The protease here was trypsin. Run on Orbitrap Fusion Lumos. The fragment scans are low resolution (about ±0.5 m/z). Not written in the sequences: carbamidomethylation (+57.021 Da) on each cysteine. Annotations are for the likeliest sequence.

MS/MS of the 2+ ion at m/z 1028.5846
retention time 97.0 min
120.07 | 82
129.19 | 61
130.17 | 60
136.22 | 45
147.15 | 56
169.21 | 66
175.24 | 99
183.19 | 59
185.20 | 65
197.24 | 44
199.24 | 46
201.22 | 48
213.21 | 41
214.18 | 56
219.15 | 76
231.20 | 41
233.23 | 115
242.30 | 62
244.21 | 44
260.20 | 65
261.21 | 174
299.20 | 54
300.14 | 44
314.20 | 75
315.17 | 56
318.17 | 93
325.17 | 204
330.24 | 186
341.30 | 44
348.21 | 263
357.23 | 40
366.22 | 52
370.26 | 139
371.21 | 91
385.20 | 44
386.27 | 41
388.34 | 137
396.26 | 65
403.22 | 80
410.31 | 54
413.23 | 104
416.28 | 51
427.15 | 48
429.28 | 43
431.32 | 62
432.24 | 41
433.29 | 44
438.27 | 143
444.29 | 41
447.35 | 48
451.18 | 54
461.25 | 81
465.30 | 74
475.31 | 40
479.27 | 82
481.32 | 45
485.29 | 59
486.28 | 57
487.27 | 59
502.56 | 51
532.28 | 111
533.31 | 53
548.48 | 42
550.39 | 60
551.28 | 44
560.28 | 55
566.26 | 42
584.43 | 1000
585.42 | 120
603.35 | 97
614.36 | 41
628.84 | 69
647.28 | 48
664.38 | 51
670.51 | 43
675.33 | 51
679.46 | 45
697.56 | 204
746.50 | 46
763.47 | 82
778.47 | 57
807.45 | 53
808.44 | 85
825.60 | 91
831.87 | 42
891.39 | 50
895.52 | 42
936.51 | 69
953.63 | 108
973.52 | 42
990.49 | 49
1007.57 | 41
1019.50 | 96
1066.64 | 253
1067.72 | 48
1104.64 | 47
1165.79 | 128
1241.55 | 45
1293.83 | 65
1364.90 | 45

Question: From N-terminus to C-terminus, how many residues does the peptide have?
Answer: 18 residues long.

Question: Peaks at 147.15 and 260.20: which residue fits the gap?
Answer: The spacing comes out at 113.05. That corresponds to leucine or isoleucine (L/I), residue mass 113.08.

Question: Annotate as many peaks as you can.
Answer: y1 +K at 147.15; y2 +I at 260.20; y3 +Q at 388.34; y5 +PV at 584.43; y6 +L at 697.56; y7 +Q at 825.60; y8 +Q at 953.63; y9 +L at 1066.64; y10 +V at 1165.79; y11 +Q at 1293.83; y12 +A at 1364.90; b2 +LF at 261.21; b3 +S at 348.21; b4 +M at 479.27; b7 +VNA at 763.47; b9 +QV at 990.49; y1-H2O at 129.19; y2-H2O at 242.30; y3-H2O at 370.26; y6-H2O at 679.46; b3-H2O at 330.24; b4-H2O at 461.25; b5-H2O at 560.28; b6-NH3 at 675.33; b7-NH3 at 746.50; b9-NH3 at 973.52; a2 at 233.23; a5 at 550.39; a6 at 664.38; p-H2O++ at 1019.50; imm. F at 120.07; y5 iso1 at 585.42; y9 iso1 at 1067.72

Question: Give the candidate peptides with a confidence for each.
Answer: LFSMVNAQVLQQLPVQIK
Match confidence: secure, 99%

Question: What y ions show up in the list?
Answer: y1, y2, y3, y5, y6, y7, y8, y9, y10, y11 and y12.

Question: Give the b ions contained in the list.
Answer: b2, b3, b4, b7 and b9.

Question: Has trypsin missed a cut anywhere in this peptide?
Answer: No, none.